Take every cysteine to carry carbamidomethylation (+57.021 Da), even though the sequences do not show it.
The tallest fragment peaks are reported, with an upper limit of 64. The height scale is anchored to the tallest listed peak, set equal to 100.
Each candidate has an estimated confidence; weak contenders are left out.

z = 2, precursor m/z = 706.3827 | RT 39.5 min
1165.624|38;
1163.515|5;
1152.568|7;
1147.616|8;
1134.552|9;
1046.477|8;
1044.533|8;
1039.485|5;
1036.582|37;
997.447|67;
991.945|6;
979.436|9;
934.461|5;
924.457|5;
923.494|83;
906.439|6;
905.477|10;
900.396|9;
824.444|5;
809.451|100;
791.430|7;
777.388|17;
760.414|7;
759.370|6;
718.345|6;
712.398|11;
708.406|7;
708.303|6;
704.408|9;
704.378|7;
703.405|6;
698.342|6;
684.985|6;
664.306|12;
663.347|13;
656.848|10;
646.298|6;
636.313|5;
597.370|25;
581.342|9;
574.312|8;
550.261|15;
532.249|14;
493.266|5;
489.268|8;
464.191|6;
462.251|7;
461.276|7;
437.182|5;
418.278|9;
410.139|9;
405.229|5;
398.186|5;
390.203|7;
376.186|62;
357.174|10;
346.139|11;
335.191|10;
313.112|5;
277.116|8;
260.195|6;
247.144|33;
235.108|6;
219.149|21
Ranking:
- VFEINPDHSIIK [firm]
Mods: none
Error: +0.1 ppm
Matched intensity: 63%
Bond coverage: 9 of 11
Precursor neutral mass: 1410.751 Da
Fragment ions: 219.149 a2, 247.144 b2, 260.195 y2, 277.116 FE internal, 357.174 EIN internal, 376.186 b3, 390.203 FEI internal, 405.229 y7++, 461.276 a4, 462.251 y8++, 464.191 NPDH internal, 489.268 b4, 550.261 PDHSI internal, 574.312 y10-H2O++, 597.370 y5, 656.848 y11++, 663.347 PDHSII internal, 712.398 y6, 809.451 y7, 905.477 y8-H2O, 923.494 y8, 1036.582 y9, 1039.485 b9, 1134.552 b10-H2O, 1147.616 y10-H2O, 1152.568 b10, 1165.624 y10

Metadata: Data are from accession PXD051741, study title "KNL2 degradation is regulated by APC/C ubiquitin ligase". The sample under study is from Arabidopsis thaliana. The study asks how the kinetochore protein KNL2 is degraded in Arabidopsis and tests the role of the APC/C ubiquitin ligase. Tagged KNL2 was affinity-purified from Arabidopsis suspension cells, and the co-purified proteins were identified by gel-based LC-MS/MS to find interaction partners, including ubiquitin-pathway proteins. GS-tagged KNL2 was affinity-purified on IgG magnetic beads from PSB-D cell extracts, separated by SDS-PAGE, and the gel lanes were sliced and digested in-gel with trypsin. Peptides were run on a C18 nanoLC coupled to a maXis plus UHR-QTOF with DDA and CID. Sample details: extract: IgG bead affinity purification, in-gel tryptic digest. The enzyme used for digestion was trypsin. Spectra from maXis.